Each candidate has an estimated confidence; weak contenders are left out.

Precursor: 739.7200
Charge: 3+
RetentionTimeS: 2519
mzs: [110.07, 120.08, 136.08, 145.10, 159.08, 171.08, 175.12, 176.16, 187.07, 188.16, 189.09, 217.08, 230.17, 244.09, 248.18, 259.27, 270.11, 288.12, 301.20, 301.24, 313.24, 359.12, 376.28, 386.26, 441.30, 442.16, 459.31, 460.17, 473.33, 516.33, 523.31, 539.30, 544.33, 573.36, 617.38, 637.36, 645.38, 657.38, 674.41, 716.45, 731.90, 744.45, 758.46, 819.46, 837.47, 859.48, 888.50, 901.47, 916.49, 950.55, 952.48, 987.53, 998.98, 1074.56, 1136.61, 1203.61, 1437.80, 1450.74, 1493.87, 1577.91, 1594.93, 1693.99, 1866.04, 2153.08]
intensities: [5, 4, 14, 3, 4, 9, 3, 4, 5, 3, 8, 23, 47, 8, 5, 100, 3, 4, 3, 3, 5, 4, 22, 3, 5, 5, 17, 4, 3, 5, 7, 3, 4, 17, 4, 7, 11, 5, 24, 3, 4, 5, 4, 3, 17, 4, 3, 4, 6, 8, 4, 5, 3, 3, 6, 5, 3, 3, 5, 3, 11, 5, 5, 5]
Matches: {"TDAGDVTK(tmt)GELYTNM(ox)K(tmt)": "98%"}
PTMs: a TMT 6/10/11-plex tag on K8, oxidation on M15 and a TMT 6/10/11-plex tag on K16; Monoisotopic mass: 2216.1400 Da; Mass error: -0.8 ppm; Backbone bonds with an ion: 9 of 15; Protein match: Foldase protein PrsA (prsA, P24327); Protein positions: 31-46; Protein's organism: Bacillus subtilis; Neutral mass: 2216.138 Da
Peak assignments:
136.08: Y immonium
189.09: a2
217.08: b2
230.17: whole tag
244.09: DAG internal
270.11: b3-H2O
288.12: b3
359.12: DAGD internal
376.28: y1
442.16: b5-H2O
459.31: y2-CH4SO
460.17: b5
516.33: TK(tmt)G internal
523.31: y2
544.33: K(tmt)GE internal
573.36: y3-CH4SO
637.36: y3
645.38: TK(tmt)GE internal
674.41: y4-CH4SO
837.47: y5-CH4SO
901.47: y5
950.55: y6-CH4SO
1074.56: b9
1136.61: y8-CH4SO
1203.61: b10
1493.87: y9-CH4SO
1594.93: y10-CH4SO
1693.99: y11-CH4SO
1866.04: y13-CH4SO

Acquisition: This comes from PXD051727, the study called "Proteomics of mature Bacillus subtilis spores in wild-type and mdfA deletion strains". Taxonomy: Bacillus subtilis PY79. Sample details: strain: PY79; material: mature spores; extract: high pH reversed-phase peptide fraction; fraction: 2. Digestion enzyme: trypsin. Instrument used: Orbitrap Fusion.